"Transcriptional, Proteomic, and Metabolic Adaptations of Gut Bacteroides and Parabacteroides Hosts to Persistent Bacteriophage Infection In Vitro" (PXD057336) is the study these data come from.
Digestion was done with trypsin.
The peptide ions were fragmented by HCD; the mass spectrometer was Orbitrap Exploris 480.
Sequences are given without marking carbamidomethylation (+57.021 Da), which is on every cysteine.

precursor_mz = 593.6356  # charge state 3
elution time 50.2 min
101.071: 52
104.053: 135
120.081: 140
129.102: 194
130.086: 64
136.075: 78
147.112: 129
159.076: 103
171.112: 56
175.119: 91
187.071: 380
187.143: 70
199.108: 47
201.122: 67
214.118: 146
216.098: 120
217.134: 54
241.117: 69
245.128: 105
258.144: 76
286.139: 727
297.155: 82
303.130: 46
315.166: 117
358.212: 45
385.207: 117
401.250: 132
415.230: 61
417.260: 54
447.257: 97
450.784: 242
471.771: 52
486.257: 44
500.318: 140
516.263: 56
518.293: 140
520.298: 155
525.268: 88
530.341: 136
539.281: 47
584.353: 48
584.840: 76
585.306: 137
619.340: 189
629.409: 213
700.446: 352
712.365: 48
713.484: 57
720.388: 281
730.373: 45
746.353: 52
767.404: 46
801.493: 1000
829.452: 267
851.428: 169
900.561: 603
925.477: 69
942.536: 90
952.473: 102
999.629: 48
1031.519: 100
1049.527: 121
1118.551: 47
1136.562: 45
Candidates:
1. VNTISQSPTMTTAGSGVK (99%)
Calculated mass: 1777.8880 Da; Intensity explained: 29%; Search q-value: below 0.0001; Neutral mass: 1777.885 Da; Residues the ladder does not order: V1-N2, I4-Q6, G14-V17
Explained peaks:
ion	m/z
y1	147.11
y5	447.26
y6	518.29
y7	619.34
y8	720.39
y9	851.43
y10	952.47
y11	1049.53
y11 2+	525.27
y12	1136.56
b2	214.12
b3	315.17
b7	730.37
y1-H2O	129.10
y1-NH3	130.09
y11-H2O	1031.52
y11-H2O 2+	516.26
y12-H2O	1118.55
b3-H2O	297.16
b7-H2O	712.37
internal AGS	216.10
internal SQS	303.13
imm(Q)	101.07
imm(M)	104.05
Likely interfering peptide: DAVVTAVINKR (2+), giving y1 175.12, b2 187.07, b3 286.14, b4 385.21, b5 486.26, y4 530.34, y5 629.41, y6 700.45, y7 801.49, y8 900.56, y9 999.63